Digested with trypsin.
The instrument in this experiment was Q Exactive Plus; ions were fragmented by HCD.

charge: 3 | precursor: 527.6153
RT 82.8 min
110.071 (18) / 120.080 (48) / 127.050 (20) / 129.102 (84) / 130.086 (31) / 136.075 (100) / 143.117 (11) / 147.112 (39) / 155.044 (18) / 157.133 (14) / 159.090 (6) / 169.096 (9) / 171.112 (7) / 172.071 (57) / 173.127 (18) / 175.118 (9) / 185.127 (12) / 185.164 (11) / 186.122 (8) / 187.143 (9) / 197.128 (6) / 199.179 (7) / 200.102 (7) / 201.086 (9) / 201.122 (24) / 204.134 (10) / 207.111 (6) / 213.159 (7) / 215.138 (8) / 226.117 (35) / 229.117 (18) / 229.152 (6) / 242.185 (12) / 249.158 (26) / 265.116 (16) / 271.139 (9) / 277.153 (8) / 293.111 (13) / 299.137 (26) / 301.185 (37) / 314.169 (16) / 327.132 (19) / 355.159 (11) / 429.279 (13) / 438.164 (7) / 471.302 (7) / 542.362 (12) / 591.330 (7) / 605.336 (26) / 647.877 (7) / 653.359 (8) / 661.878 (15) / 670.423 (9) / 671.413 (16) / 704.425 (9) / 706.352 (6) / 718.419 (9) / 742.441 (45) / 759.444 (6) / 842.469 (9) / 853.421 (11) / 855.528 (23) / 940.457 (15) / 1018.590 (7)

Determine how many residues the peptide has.
14 residues in total.

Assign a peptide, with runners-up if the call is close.
GNVEYYIAEIKPGK - high, 99%

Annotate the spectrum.
y1-H2O (129.102), y1-NH3 (130.086), Y immonium (136.075), y1 (147.112), b2-NH3 (155.044), b2 (172.071), y2-H2O (186.122), y2 (204.134), b3 (271.139), y3 (301.185), internal IAE (314.169), y4 (429.279), y5 (542.362), y10++ (591.330), y7 (742.441), y8 (855.528), y9 (1018.590)